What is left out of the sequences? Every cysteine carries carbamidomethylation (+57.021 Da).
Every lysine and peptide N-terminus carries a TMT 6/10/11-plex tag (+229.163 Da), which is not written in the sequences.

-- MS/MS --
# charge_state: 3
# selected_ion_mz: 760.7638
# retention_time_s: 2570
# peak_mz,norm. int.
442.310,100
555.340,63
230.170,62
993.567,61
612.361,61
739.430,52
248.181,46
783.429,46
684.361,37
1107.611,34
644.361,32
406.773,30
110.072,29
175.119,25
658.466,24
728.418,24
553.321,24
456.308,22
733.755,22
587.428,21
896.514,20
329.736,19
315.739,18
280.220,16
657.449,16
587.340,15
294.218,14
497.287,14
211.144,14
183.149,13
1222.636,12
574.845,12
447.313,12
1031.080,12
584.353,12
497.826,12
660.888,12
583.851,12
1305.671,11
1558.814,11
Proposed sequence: KAPGVM[Oxidation]DNPLVMHQLR
Estimated probability: 99%
Modified residues: oxidation on M6 | Elemental formula: C94[13C]8H172N26[15N]2O26S2 | Mass error: +2.1 ppm | Explained intensity: 59% | Protein match: Myosin-6 (Myh6, Q02566) | Residues: 681-696 | Measured neutral mass: 2279.270 Da | Stretches of unproven order: P3-G4, H13-L15
Matched peaks:
230.170	cleaved tag
993.567	y8
739.430	parent-CH4SO(3+)
783.429	y6
684.361	y5
1107.611	y9
644.361	b8(2+)
406.773	b4(2+)
110.072	Imm-H
175.119	y1
658.466	b2
553.321	y4
456.308	b5(2+)
587.428	b1
896.514	y7
329.736	b2(2+)
587.340	b7(2+)
294.218	b1(2+)
497.287	y8(2+)
211.144	int(PL)
183.149	int(PL-CO)
1222.636	y10
1305.671	y11-CH4SO
1558.814	y14-CH4SO

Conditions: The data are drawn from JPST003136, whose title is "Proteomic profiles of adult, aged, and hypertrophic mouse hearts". Origin (species): Mus musculus. Sample details: strain: C57BL/6J; material: heart left ventricle. Digestion of the proteins employed trypsin. The peptide ions were fragmented by HCD; the mass spectrometer was Q Exactive.